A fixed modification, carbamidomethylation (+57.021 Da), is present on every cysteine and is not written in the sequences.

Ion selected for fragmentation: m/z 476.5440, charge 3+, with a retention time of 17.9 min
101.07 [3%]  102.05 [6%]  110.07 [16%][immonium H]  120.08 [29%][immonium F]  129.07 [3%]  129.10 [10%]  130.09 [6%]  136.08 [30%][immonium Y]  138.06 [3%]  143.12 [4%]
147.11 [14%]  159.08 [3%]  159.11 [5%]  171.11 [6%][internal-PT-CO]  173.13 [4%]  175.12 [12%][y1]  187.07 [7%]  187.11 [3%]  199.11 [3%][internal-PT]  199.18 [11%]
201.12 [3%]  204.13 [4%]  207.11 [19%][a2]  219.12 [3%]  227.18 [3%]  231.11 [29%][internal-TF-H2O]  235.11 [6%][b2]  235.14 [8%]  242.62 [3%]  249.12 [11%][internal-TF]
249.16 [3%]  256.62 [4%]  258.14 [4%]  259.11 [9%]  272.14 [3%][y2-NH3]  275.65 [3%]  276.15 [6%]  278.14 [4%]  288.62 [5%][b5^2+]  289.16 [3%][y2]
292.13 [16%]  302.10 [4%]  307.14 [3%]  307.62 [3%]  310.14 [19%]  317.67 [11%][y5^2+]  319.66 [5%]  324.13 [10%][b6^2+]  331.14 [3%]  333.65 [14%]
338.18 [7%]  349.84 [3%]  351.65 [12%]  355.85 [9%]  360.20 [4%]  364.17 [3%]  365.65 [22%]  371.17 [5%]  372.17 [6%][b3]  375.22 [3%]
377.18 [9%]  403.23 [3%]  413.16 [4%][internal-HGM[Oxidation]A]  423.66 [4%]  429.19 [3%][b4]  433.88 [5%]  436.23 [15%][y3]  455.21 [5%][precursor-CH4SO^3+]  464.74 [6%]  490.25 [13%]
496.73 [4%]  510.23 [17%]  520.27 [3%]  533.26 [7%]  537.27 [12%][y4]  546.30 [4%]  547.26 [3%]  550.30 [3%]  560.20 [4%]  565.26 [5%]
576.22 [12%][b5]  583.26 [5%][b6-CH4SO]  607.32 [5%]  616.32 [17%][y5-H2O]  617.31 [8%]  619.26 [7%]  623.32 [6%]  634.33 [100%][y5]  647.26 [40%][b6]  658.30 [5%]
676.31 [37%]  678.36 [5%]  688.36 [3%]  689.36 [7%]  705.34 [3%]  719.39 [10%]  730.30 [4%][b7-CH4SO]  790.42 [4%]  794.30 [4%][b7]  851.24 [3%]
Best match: AYHGM[Oxidation]AM[Oxidation]PTFNR 99%
Mods: oxidation on M5 and oxidation on M7 | Molecular formula: C61H90N18O18S2 | Theoretical neutral mass: 1426.6122 Da | Matched intensity: 47% | Residues whose order the peaks leave open: A1-Y2

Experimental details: Cleaved with trypsin. Instrument used: Orbitrap Exploris 480. Fragmentation used: HCD.